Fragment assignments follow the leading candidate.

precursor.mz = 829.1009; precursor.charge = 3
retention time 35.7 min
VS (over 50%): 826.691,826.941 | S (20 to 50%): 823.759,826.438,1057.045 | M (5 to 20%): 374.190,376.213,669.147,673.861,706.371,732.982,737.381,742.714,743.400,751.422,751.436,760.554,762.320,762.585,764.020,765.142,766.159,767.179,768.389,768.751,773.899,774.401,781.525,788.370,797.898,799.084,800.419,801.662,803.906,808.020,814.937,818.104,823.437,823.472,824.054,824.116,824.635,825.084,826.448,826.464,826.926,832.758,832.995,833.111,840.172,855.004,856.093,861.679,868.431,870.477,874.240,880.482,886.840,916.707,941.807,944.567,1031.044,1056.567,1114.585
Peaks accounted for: y6 751.422, y6^2 376.213, y12^2 673.861, y14^2 773.899, y19^2 1056.567, y20^3 742.714, b3 374.190, b14^2 768.389, b15^2 803.906, precursor-17^3 823.437, y14^2 13C 774.401
Peptide: MKNPFAHLAEPLDAAQPGKRFF
Assignment confidence: good, 90%
Elemental formula: C115H173N31O29S
Calculated monoisotopic mass: 2484.2736 Da
Matched intensity: 16%
Cleavages seen: 7 of 21
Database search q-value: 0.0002
Measured neutral mass: 2484.281 Da

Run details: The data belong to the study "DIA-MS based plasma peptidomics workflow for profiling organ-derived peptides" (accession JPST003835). Source organism: Mus musculus. Sample details: material: kidney; extract: endogenous peptide extract. A protease was not used on the sample before the peptides were measured. Instrument of acquisition: timsTOF HT.